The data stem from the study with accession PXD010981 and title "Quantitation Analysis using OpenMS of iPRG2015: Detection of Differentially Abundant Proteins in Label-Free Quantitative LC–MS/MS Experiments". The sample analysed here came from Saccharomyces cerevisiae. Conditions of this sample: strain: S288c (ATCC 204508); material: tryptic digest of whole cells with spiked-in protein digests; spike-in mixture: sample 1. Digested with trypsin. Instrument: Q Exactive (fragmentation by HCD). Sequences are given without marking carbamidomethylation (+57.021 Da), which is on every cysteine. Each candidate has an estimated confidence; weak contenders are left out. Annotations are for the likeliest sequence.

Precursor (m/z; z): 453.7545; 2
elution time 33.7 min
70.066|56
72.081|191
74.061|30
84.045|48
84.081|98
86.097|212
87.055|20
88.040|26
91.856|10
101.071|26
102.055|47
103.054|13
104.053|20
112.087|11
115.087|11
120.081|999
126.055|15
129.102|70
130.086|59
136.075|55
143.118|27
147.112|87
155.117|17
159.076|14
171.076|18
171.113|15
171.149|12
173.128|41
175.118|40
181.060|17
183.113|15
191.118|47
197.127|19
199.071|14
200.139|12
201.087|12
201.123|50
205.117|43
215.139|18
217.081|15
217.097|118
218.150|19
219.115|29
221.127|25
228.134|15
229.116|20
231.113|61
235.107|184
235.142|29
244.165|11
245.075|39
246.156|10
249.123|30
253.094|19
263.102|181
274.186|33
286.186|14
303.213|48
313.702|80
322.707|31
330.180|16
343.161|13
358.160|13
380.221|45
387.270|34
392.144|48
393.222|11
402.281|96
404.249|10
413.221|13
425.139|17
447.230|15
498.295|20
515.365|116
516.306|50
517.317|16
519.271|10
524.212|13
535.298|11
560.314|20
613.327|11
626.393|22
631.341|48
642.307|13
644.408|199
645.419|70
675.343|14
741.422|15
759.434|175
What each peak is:
147.112: y1+ +K
303.213: y2+ +R
402.281: y3+ +V
515.365: y4+ +L
644.408: y5+ +E
322.707: y5++
759.434: y6+ +D
380.221: y6++
263.102: b2+ +FD
392.144: b3+ +E
129.102: y1-H2O+
130.086: y1-NH3+
286.186: y2-NH3+
626.393: y5-H2O+
313.702: y5-H2O++
741.422: y6-H2O+
235.107: a2+
217.081: internal-DE-CO
245.075: internal-DE
358.160: internal-DEL
72.081: imm(V)
84.045: imm(E-H2O)
84.081: imm(K-NH3)
86.097: imm(L/I)
88.040: imm(D)
102.055: imm(E)
112.087: imm(R-NH3)
120.081: imm(F)
Likeliest peptide: FDELVRK, high
PTMs: none
Formula: C41H67N11O12
Monoisotopic mass: 905.4971 Da
Explained intensity: 67%
Backbone bonds with an ion: 6 of 6
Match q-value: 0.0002
Precursor neutral mass: 905.494 Da
Order taken from the database: none